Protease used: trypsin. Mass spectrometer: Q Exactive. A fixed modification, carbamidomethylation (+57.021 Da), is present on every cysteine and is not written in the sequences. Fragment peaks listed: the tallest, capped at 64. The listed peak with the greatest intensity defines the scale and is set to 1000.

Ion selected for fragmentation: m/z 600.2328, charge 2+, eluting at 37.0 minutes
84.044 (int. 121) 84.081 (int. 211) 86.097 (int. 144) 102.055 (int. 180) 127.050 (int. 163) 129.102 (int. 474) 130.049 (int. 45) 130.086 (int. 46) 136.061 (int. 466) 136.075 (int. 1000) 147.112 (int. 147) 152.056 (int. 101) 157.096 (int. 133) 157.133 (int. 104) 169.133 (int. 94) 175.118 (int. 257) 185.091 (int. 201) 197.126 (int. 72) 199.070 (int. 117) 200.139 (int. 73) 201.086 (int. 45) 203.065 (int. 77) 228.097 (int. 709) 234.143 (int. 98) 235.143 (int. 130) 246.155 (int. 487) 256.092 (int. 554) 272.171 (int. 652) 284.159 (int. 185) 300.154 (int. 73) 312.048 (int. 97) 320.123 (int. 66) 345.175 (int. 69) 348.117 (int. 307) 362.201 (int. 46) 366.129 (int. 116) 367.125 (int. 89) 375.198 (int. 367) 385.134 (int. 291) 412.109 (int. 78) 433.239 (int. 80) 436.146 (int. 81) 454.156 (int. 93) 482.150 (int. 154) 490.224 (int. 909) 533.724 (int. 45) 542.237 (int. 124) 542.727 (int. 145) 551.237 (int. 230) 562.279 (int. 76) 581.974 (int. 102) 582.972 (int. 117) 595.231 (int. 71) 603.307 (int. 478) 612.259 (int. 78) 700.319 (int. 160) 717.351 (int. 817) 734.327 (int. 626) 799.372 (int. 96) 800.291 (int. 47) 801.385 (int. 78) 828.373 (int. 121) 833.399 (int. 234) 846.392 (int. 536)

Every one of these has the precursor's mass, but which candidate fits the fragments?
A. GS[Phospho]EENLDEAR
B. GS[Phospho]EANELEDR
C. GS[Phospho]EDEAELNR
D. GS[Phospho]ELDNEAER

A, that is, GS[Phospho]EENLDEAR. Matched ions (b and y): 7 for A, 2 for B, 2 for C and 3 for D.

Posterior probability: 99%
Ion assignments: 84.044 is E-H2O immonium, 86.097 is L/I immonium, 102.055 is E immonium, 127.050 is b2-H3PO4+, 175.118 is y1+, 246.155 is y2+, 256.092 is b3-H3PO4+, 375.198 is y3+, 385.134 is b4-H3PO4+, 490.224 is y4+, 551.237 is prec-H3PO4++, 603.307 is y5+, 612.259 is b6-H3PO4+, 700.319 is y6-NH3+, 717.351 is y6+, 846.392 is y7+